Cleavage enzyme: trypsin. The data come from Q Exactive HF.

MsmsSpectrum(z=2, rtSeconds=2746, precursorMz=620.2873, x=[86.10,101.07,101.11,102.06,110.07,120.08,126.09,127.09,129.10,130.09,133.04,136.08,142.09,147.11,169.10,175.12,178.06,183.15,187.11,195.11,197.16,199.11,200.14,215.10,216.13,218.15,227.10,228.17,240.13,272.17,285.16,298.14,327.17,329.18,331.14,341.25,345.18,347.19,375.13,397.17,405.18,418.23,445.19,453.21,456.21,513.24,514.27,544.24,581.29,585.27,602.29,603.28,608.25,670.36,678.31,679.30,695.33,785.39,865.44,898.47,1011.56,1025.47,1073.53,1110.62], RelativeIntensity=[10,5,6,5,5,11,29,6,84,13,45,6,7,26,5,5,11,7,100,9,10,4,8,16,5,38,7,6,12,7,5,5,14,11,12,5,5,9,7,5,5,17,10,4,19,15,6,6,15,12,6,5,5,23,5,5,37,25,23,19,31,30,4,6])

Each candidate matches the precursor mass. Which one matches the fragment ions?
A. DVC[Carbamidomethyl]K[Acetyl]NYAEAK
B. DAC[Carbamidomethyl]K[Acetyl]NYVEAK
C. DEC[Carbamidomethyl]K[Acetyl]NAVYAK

A. Matched b and y ions per candidate: 11 for A, 3 for B and 2 for C.

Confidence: 0.90
Fragment annotation: 101.11: immonium K, 102.06: immonium E, 126.09: immonium K(ac)-NH3, 129.10: y1-H2O, 130.09: y1-NH3, 133.04: immonium C(cam), 136.08: immonium Y, 147.11: y1, 187.11: a2, 200.14: y2-H2O, 215.10: b2, 218.15: y2, 285.16: internal-K[Acetyl]N, 329.18: y3-H2O, 331.14: internal-C[Carbamidomethyl]K[Acetyl], 347.19: y3, 375.13: b3, 418.23: y4, 445.19: internal-C[Carbamidomethyl]K[Acetyl]N, 513.24: y8^2, 581.29: y5, 608.25: internal-C[Carbamidomethyl]K[Acetyl]NY, 678.31: y6-NH3, 695.33: y6, 865.44: y7, 1025.47: y8